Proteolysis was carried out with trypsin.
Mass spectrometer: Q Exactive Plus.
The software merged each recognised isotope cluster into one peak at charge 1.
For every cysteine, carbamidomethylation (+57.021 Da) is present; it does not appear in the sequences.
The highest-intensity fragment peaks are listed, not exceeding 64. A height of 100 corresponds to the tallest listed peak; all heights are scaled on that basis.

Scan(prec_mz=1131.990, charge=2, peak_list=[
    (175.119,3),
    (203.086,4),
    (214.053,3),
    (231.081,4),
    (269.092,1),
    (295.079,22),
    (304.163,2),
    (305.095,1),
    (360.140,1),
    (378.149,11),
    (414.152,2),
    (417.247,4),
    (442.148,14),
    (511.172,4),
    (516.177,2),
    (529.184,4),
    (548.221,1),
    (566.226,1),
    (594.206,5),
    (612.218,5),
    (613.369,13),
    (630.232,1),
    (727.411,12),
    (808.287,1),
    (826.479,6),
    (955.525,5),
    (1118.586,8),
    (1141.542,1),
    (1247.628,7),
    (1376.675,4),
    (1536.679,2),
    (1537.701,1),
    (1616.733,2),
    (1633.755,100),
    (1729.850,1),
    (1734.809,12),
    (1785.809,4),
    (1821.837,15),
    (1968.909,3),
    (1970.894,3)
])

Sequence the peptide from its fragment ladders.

The neutral mass of the precursor (m/z 1131.990, 2+) is 2261.965 Da.

y series, reading in from the C-terminus, initial value water plus a proton (19.018):
y1 175.119: +156.101 = R
y2 304.163: +129.044 = E
y3 417.247: +113.084 = L/I
y5 613.369: +196.122 = a gap, perhaps P + V
y6 727.411: +114.042 = N
y7 826.479: +99.068 = V
y8 955.525: +129.046 = E
y9 1118.586: +163.061 = Y
y10 1247.628: +129.042 = E
y11 1376.675: +129.047 = E
y13 1633.755: +257.080 = a gap, perhaps C(+57.02) + P
y14 1734.809: +101.054 = T
y15 1821.837: +87.028 = S
y16 1968.909: +147.072 = F
Between the last y ion and the whole peptide (MH+): 294.06 = tentatively M(+15.99) + M(+15.99)

b ions read from the N-terminal end; the starting point is a proton (1.007):
b2 295.079: +294.072 = tentatively M(+15.99) + M(+15.99)
b3 442.148: +147.069 = F
b4 529.184: +87.036 = S
b5 630.232: +101.048 = T

Together the steps give <gap 294.072>FST<gap 257.080>EEYEVN<gap 196.122>LER, with each open stretch written as its mass. Read L as L or I.

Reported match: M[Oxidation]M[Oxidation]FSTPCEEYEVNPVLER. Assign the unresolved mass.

Gap 294.072 -> M[Oxidation]M[Oxidation] (294.071)
Gap 257.080 -> PC[Carbamidomethyl] (257.083)
Gap 196.122 -> PV (196.121)
Its calculated mass is 2261.964 Da, and the precursor gives 2261.965.

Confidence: very high
Marked peaks:
- 175.119: y1
- 304.163: y2
- 417.247: y3
- 613.369: y5
- 727.411: y6
- 826.479: y7
- 955.525: y8
- 1118.586: y9
- 1247.628: y10
- 1376.675: y11
- 1633.755: y13
- 1734.809: y14
- 1821.837: y15
- 1968.909: y16
- 295.079: b2
- 442.148: b3
- 529.184: b4
- 630.232: b5
- 1616.733: y13-NH3
- 231.081: b2-CH4SO
- 378.149: b3-CH4SO
- 511.172: b4-H2O
- 566.226: b5-CH4SO
- 612.218: b5-H2O
- 414.152: a3
- 516.177: internal-PCEE
- 808.287: internal-PCEEYE